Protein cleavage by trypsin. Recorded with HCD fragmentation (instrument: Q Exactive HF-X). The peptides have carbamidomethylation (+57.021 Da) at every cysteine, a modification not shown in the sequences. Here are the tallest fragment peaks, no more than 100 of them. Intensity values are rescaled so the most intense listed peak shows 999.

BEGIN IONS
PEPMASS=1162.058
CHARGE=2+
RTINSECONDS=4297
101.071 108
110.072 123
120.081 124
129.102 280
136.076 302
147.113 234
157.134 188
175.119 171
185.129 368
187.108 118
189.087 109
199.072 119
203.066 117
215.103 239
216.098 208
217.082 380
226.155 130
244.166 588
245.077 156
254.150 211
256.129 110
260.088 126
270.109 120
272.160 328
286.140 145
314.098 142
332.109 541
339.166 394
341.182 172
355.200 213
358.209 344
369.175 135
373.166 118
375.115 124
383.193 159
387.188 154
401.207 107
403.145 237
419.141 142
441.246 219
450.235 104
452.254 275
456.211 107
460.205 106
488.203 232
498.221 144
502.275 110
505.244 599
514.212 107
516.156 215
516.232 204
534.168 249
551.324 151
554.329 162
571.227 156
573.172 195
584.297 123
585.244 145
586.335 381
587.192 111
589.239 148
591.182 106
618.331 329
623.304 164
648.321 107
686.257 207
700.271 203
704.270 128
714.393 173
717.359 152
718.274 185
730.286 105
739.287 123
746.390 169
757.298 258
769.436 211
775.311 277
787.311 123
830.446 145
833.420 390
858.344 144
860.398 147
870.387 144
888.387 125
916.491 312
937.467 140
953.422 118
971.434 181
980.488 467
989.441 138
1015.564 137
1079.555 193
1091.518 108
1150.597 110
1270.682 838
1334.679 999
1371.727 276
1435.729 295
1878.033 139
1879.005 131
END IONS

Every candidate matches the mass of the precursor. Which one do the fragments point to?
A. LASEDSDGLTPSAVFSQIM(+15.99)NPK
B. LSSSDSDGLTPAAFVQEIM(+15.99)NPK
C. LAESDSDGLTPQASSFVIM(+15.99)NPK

(A)

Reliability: almost certain
Ion assignments: 101.071: imm(Q) | 120.081: imm(F) | 129.102: y1-H2O | 147.113: y1 | 157.134: a2 | 185.129: b2 | 226.155: y2-H2O | 244.166: y2 | 254.150: b3-H2O | 256.129: int PSA | 260.088: int SDG | 272.160: b3 | 286.140: int DGL | 314.098: int SED-H2O | 332.109: int SED | 341.182: y3-NH3 | 355.200: int PSAV | 358.209: y3 | 375.115: int DSDG | 383.193: b4-H2O | 387.188: int DGLT | 401.207: b4 | 403.145: int ASED | 419.141: int SEDS | 441.246: y4-CH4SO | 498.221: b5-H2O | 505.244: y4 | 516.232: b5 | 554.329: y5-CH4SO | 618.331: y5 | 746.390: y6 | 757.298: b8-H2O | 775.311: b8 | 833.420: y7 | 860.398: a9 | 870.387: b9-H2O | 888.387: b9 | 916.491: y8-CH4SO | 971.434: b10-H2O | 980.488: y8 | 989.441: b10 | 1015.564: y9-CH4SO | 1079.555: y9 | 1150.597: y10 | 1270.682: y12-CH4SO | 1334.679: y12 | 1371.727: y13-CH4SO | 1435.729: y13